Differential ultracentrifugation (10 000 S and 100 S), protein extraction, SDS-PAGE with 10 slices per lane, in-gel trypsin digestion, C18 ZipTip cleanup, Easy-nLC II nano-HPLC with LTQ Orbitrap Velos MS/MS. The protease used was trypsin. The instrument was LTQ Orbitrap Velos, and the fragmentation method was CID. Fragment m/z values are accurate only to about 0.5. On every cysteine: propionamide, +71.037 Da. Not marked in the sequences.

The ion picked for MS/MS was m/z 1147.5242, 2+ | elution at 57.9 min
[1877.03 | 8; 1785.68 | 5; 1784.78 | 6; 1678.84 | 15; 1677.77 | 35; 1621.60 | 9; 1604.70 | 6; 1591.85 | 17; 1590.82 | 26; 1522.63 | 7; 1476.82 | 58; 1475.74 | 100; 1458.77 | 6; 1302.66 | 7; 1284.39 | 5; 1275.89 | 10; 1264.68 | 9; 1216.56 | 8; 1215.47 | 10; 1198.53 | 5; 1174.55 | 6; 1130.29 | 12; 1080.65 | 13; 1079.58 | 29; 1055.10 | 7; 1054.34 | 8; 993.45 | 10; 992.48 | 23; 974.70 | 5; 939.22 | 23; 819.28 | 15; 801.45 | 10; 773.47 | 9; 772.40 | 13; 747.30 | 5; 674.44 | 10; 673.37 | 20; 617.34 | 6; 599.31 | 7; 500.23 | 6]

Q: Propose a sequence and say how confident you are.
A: SVTDDVSDPNNASGYVYSYIK
Probability correct: 0.99
Lower-ranked matches: none

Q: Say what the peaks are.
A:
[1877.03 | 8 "?"; 1785.68 | 5 "b17 iso1"; 1784.78 | 6 "b17"; 1678.84 | 15 "y15 iso1"; 1677.77 | 35 "y15"; 1621.60 | 9 "b16"; 1604.70 | 6 "b16-NH3"; 1591.85 | 17 "y14 iso1"; 1590.82 | 26 "y14"; 1522.63 | 7 "b15"; 1476.82 | 58 "y13 iso1"; 1475.74 | 100 "y13"; 1458.77 | 6 "y13-NH3"; 1302.66 | 7 "b13"; 1284.39 | 5 "b13-H2O"; 1275.89 | 10 "?"; 1264.68 | 9 "y11"; 1216.56 | 8 "b12 iso1"; 1215.47 | 10 "b12"; 1198.53 | 5 "b12-NH3"; 1174.55 | 6 "?"; 1130.29 | 12 "?"; 1080.65 | 13 "y9 iso1"; 1079.58 | 29 "y9"; 1055.10 | 7 "?"; 1054.34 | 8 "y19++"; 993.45 | 10 "y8 iso1"; 992.48 | 23 "y8"; 974.70 | 5 "?"; 939.22 | 23 "?"; 819.28 | 15 "b8"; 801.45 | 10 "b8-H2O"; 773.47 | 9 "?"; 772.40 | 13 "y6"; 747.30 | 5 "?"; 674.44 | 10 "y5 iso1"; 673.37 | 20 "y5"; 617.34 | 6 "b6"; 599.31 | 7 "b6-H2O"; 500.23 | 6 "b5-H2O"]